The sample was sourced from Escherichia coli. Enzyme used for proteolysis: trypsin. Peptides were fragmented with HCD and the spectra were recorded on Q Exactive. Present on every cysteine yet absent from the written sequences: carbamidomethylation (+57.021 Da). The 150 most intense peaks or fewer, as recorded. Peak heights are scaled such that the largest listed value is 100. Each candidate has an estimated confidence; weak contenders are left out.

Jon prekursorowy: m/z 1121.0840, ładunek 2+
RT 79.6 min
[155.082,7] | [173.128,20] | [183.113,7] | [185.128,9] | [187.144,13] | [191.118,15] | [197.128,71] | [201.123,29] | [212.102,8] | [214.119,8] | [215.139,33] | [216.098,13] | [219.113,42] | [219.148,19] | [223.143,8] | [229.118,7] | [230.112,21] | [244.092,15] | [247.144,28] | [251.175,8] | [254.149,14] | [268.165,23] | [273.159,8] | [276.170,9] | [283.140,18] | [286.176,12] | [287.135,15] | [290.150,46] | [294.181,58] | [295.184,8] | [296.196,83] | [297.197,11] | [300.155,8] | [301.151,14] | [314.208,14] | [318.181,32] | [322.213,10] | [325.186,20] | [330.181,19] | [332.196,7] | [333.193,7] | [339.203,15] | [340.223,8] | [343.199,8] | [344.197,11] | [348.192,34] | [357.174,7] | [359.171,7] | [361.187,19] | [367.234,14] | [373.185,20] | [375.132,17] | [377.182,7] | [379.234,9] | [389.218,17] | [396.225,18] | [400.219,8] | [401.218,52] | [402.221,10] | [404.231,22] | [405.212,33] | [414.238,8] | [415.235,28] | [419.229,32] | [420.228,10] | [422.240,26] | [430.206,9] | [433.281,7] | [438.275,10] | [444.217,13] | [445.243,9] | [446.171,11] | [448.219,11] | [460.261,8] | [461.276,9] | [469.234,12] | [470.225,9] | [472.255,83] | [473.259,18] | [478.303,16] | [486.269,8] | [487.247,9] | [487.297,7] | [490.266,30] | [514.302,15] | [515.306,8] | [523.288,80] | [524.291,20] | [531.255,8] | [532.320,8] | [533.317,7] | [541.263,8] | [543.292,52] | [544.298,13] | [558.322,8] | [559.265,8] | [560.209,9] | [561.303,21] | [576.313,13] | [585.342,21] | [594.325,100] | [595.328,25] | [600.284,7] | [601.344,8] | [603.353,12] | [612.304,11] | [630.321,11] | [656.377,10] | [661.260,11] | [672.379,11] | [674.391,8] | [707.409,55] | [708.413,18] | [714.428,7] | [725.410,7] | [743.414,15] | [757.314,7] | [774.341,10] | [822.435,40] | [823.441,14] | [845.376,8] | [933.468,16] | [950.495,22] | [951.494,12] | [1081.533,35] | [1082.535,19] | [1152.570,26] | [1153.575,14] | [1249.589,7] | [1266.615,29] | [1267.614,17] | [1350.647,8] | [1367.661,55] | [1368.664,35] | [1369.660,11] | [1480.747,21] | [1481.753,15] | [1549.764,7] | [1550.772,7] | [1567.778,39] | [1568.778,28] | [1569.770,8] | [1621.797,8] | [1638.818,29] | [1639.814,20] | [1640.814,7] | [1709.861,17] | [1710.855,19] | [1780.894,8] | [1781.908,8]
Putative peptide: ITVFAAASLTNAMQDIATQFK
P(correct): 99%
PTMs: none
Chemical formula: C100H161N25O31S
Theoretical neutral mass: 2240.1511 Da
Mass error: +1.0 ppm
Bonds covered: 18 of 20
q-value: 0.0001
From protein: Molybdate-binding protein ModA (modA, P37329)
Protein positions: 29-49
Taxon: Escherichia coli
Precursor neutral mass: 2240.153 Da
Annotated peaks: 173.128 is internal TV-CO; 183.113 is internal TV-H2O; 185.128 is internal IA; 187.144 is a2; 191.118 is internal FA-CO; 197.128 is b2-H2O; 201.123 is internal TV; 212.102 is internal TQ-H2O; 214.119 is internal AAA; 215.139 is b2; 216.098 is internal TN; 219.113 is internal FA; 219.148 is internal VF-CO; 229.118 is internal DI; 230.112 is internal TQ; 244.092 is internal QD; 247.144 is internal VF; 268.165 is internal IAT-H2O; 276.170 is y2-H2O; 283.140 is internal ATQ-H2O; 286.176 is internal IAT; 287.135 is internal TNA; 290.150 is internal FAA; 294.181 is y2; 295.184 is y2 iso1; 296.196 is b3-H2O; 297.197 is b3-H2O iso1; 300.155 is internal DIA; 301.151 is internal ATQ; 314.208 is b3; 318.181 is internal VFA; 330.181 is internal TVF-H2O; 343.199 is internal AASL; 348.192 is internal TVF; 359.171 is internal TQF-H2O; 361.187 is internal FAAA; 375.132 is internal MQD; 377.182 is internal TQF; 389.218 is internal VFAA; 400.219 is internal LTNA; 404.231 is y3-H2O; 405.212 is y3-NH3; 414.238 is internal IATQ; 419.229 is internal TVFA; 420.228 is internal TVFA iso1; 422.240 is y3; 433.281 is a4; 446.171 is internal AMQD; 448.219 is internal ATQF; 461.276 is b4; 514.302 is b5-H2O; 515.306 is b5-H2O iso1; 523.288 is y4; 524.291 is y4 iso1; 576.313 is y5-H2O; 585.342 is b6-H2O; 594.325 is y5; 595.328 is y5 iso1; 603.353 is b6; 656.377 is b7-H2O; 674.391 is b7; 707.409 is y6; 708.413 is y6 iso1; 743.414 is b8-H2O; 822.435 is y7; 823.441 is y7 iso1; 933.468 is y8-NH3; 950.495 is y8; 951.494 is y8 iso1; 1081.533 is y9; 1082.535 is y9 iso1; 1152.570 is y10; 1153.575 is y10 iso1; 1249.589 is y11-NH3; 1266.615 is y11; 1267.614 is y11 iso1; 1350.647 is y12-NH3; 1367.661 is y12; 1368.664 is y12 iso1; 1369.660 is y12 iso2; 1480.747 is y13; 1481.753 is y13 iso1; 1549.764 is y14-H2O; 1550.772 is y14-H2O iso1; 1567.778 is y14; 1568.778 is y14 iso1; 1569.770 is y14 iso2; 1621.797 is y15-NH3; 1638.818 is y15; 1639.814 is y15 iso1; 1640.814 is y15 iso2; 1709.861 is y16; 1710.855 is y16 iso1; 1780.894 is y17; 1781.908 is y17 iso1